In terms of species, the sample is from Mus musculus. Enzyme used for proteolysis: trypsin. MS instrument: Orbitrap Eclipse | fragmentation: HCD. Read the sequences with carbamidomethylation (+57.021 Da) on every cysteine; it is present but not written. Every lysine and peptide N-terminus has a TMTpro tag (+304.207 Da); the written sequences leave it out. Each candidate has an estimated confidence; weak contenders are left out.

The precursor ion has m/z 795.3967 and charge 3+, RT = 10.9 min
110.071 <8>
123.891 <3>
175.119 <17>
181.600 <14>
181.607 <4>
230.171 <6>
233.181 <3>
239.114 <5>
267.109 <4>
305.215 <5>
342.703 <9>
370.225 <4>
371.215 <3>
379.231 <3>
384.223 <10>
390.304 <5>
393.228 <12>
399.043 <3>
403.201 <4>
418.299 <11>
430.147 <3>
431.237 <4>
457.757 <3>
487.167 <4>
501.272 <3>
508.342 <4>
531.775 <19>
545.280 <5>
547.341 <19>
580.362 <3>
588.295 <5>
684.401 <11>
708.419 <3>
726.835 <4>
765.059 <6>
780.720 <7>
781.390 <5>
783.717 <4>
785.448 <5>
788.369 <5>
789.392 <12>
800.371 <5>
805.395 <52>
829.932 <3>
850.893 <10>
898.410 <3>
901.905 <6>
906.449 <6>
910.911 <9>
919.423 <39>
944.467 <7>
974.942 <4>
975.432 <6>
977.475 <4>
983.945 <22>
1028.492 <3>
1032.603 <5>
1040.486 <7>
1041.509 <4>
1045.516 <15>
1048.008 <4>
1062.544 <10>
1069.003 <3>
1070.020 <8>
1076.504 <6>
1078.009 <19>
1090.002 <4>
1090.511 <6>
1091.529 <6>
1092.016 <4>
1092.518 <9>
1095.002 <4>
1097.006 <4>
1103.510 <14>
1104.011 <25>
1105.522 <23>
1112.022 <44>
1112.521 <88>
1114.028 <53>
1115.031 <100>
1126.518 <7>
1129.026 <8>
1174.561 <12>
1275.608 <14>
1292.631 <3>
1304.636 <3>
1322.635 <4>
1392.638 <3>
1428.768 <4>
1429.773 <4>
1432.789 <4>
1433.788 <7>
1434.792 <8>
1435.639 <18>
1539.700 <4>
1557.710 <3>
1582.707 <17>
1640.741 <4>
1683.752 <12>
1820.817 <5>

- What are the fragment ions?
  y1 175.119
y4 431.237
y5 545.280
y7 805.395
y7++ 403.201
y9 1062.544
y9++ 531.775
y11 1292.631
y12++ 726.835
y13++ 800.371
y14++ 850.893
y15++ 919.423
y16++ 983.945
b1 418.299
b2 547.341
b3 684.401
b3++ 342.703
b4 785.448
b4++ 393.228
b8 1322.635
b13++ 977.475
b14++ 1041.509
b15++ 1070.020
y7-NH3 788.369
y8-NH3 944.467
y9-NH3 1045.516
y10-NH3 1174.561
y11-NH3 1275.608
y12-NH3 1435.639
y13-NH3 1582.707
y14-NH3 1683.752
y15-NH3 1820.817
y15-NH3++ 910.911
y16-H2O++ 974.942
y16-NH3++ 975.432
b4-H2O++ 384.223
b5-H2O++ 457.757
b7-H2O++ 588.295
b8-H2O 1304.636
b10-H2O++ 781.390
a1 390.304
prec-H2O+++ 789.392
int HT 239.114
int EH 267.109
imm(H) 110.071
tag ion 305.215

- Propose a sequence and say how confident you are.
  {"LEHTFCTETRPYNQGAR": "99%"}

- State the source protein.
  Methylthioribose-1-phosphate isomerase (Mri1, Q9CQT1), residues 194 to 210.